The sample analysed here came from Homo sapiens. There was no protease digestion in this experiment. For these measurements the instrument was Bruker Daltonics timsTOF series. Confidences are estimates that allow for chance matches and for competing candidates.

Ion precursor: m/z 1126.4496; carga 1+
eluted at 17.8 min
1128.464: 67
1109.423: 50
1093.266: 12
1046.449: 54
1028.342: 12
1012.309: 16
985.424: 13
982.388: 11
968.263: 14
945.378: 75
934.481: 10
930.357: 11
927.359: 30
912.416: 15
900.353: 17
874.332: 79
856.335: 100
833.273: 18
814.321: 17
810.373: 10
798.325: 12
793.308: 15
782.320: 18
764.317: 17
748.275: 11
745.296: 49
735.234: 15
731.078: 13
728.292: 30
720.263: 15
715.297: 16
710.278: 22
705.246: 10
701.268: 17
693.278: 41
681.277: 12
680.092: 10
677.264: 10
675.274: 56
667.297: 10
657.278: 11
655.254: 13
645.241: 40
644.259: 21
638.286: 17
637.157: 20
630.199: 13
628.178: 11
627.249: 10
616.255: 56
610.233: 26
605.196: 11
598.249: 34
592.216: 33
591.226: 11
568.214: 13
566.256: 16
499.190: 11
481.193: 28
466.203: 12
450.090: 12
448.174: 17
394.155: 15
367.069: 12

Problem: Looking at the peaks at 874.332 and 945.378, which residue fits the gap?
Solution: The spacing comes out at 71.046. That corresponds to alanine (A), residue mass 71.037.

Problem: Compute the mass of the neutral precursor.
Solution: 1125.442 Da [(m/z − 1.00728) × 1].

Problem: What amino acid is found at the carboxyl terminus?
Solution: Y, tyrosine.

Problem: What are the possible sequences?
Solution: {"YTDTYTEAY": "99%"}

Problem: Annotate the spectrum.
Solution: 394.155 [internal-YTE] | 481.193 [b4] | 616.255 [a5] | 644.259 [b5] | 745.296 [b6] | 856.335 [b7-H2O] | 874.332 [b7] | 927.359 [b8-H2O] | 945.378 [b8] | 1109.423 [parent-NH3]

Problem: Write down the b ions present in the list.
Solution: b4, b5, b6, b7 and b8.

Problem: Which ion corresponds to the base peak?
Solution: Ion: b7-H2O. m/z: 856.335. Corresponds to the first 7 residues (YTDTYTE), charge 1+ after loss of water.

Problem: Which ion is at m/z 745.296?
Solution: m/z 745.296 corresponds to b6, i.e. the first 6 residues (YTDTYT), charge 1+.